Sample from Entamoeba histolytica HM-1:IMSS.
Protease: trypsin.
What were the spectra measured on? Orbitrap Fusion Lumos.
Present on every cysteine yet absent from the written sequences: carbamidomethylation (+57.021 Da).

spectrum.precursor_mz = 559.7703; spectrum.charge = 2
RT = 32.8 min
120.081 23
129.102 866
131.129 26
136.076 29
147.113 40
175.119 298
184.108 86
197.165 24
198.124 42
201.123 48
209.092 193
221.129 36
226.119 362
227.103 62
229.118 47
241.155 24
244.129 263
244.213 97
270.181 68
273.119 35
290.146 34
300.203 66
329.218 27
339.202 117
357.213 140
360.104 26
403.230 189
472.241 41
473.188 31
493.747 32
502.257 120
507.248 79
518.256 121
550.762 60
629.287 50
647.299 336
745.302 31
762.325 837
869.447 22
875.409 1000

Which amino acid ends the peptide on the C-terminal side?
R = arginine.

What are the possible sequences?
DKLDEDIDR
Assignment confidence: almost certain

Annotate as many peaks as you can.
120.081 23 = ?
129.102 866 = ?
131.129 26 = ?
136.076 29 = ?
147.113 40 = ?
175.119 298 = y(1)
184.108 86 = ?
197.165 24 = ?
198.124 42 = ?
201.123 48 = int. LD-CO
209.092 193 = ?
221.129 36 = ?
226.119 362 = b(2)-H2O
227.103 62 = b(2)-NH3
229.118 47 = int. LD
241.155 24 = ?
244.129 263 = b(2)
244.213 97 = ?
270.181 68 = ?
273.119 35 = y(2)-NH3
290.146 34 = y(2)
300.203 66 = ?
329.218 27 = a(3)
339.202 117 = b(3)-H2O
357.213 140 = b(3)
360.104 26 = int. DED
403.230 189 = y(3)
472.241 41 = b(4)
473.188 31 = int. LDED
493.747 32 = y(8)-NH3(2+)
502.257 120 = y(8)(2+)
507.248 79 = ?
518.256 121 = y(4)
550.762 60 = p-H2O(2+)
629.287 50 = y(5)-H2O
647.299 336 = y(5)
745.302 31 = y(6)-NH3
762.325 837 = y(6)
869.447 22 = ?
875.409 1000 = y(7)

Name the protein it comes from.
Glutamate synthase beta subunit, putative (EHI_045340, C4LTE7), residues 205 to 213 (not unique: other genes encoding it, 1).